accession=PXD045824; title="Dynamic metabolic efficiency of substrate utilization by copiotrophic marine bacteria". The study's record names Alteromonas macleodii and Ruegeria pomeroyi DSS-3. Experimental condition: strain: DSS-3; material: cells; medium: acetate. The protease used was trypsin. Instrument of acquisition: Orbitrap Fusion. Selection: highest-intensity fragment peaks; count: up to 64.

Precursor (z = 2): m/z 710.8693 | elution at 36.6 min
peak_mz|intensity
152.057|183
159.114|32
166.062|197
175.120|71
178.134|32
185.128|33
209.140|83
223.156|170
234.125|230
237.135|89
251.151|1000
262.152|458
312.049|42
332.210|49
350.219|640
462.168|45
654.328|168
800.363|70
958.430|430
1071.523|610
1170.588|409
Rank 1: IHVIGTQHTGDSR (high)
Elemental formula: C59H97N21O20 | Explained intensity: 84% | Backbone bonds with an ion: 7 of 12 | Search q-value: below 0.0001 | Protein's organism: Ruegeria pomeroyi | Neutral mass: 1419.724 Da | Residues whose order the peaks leave open: G5-T6, Q7-D11
Fragment ions: y1 (175.120), y2 (262.152), y7 (800.363), y9 (958.430), y10 (1071.523), y11 (1170.588), y12 2+ (654.328), b2 (251.151), b3 (350.219), b3-H2O (332.210), a2 (223.156), int HV-CO (209.140), int HV (237.135)